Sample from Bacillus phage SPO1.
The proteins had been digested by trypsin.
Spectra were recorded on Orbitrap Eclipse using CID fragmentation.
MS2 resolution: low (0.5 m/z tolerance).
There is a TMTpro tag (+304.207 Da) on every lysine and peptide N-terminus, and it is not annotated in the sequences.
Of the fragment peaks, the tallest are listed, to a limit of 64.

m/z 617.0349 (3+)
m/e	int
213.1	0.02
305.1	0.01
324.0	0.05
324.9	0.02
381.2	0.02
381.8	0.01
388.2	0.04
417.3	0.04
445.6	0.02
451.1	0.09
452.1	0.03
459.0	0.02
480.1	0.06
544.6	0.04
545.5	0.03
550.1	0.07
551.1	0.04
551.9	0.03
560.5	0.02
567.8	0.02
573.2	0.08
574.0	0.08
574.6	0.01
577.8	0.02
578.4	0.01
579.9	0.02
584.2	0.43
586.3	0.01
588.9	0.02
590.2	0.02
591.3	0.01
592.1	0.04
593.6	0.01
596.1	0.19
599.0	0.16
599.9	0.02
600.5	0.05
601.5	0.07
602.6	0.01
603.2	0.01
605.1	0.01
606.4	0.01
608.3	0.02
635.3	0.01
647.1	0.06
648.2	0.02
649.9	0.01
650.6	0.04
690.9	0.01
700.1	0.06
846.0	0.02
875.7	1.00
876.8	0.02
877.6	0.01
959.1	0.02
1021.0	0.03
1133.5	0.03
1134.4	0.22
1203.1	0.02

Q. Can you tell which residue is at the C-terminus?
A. Lysine, symbol K.

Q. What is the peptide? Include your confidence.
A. {"ILADEIENPVK": 0.99}

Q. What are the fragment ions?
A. b3-H2O+ at 584.2; y1+ at 451.1; y2+ at 550.1; y3+ at 647.1; b6++ at 480.1; y3++ at 324.0; b7++ at 544.6; y1+ 13C at 452.1; y4++ at 381.2; y3+ 13C at 648.2

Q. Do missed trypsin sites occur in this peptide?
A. No missed sites.

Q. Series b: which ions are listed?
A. b6 and b7.